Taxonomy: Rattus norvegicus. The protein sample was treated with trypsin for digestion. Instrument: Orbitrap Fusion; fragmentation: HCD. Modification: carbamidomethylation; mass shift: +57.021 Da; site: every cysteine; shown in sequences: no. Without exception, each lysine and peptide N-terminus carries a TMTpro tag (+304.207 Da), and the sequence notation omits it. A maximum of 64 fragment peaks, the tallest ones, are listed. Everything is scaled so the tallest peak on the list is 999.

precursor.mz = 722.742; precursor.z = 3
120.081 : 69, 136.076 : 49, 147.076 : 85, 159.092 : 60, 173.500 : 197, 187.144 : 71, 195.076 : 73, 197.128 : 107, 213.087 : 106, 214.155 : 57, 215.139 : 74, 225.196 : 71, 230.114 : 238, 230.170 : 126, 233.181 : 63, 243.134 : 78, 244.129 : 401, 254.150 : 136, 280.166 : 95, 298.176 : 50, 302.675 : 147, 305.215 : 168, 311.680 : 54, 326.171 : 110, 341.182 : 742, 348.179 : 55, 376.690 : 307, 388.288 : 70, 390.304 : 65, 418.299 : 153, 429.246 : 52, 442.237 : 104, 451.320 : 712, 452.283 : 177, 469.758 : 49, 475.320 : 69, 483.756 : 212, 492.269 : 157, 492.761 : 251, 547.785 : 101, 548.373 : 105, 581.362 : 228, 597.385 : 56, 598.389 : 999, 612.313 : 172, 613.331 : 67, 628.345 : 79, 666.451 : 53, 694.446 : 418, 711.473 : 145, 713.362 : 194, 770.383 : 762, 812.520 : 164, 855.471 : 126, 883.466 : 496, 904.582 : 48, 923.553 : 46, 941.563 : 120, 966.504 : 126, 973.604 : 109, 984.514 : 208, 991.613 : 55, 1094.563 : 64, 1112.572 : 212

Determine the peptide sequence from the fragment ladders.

The precursor at m/z 722.742 with charge 3+ has a neutral mass of 2165.204 Da.

Starting from water plus a proton (19.018), the y series reads from the C-terminus:
y1 451.320: +432.302 = K(+304.21)
y2 598.389: +147.069 = F
y3 711.473: +113.084 = L/I
y4 812.520: +101.047 = T
y5 941.563: +129.043 = E
From the final y ion to the whole peptide (MH+): 1224.65 = an unassigned stretch

The b series goes from the N-terminus, and its starting value is a proton (1.007):
b1 452.283: +451.276 = F with the terminal +304.21
b2 612.313: +160.030 = C(+57.02)
b3 713.362: +101.049 = T
b4 770.383: +57.021 = G
b5 883.466: +113.083 = L/I
b6 984.514: +101.048 = T
b7 1112.572: +128.058 = Q

Given the precursor mass, the b ion at 1112.572 and the y ion at 941.563 break bonds that are 113.08 apart: L/I

The spectrum is assigned to FCTGLTQIETLFK, calculated mass 2165.205 Da. The ladders do not distinguish L from I.

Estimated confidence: very strong, 99%
Peaks accounted for: 120.081 imm F; 187.144 int. LT-CO; 197.128 int. LT-H2O; 215.139 int. LT; 230.114 int. TQ; 243.134 int. IE; 305.215 tag ion; 451.320 y1; 452.283 b1; 581.362 y2-NH3; 598.389 y2; 612.313 b2; 694.446 y3-NH3; 711.473 y3; 713.362 b3; 770.383 b4; 812.520 y4; 855.471 a5; 883.466 b5; 923.553 y5-H2O; 941.563 y5; 966.504 b6-H2O; 984.514 b6; 1094.563 b7-H2O; 1112.572 b7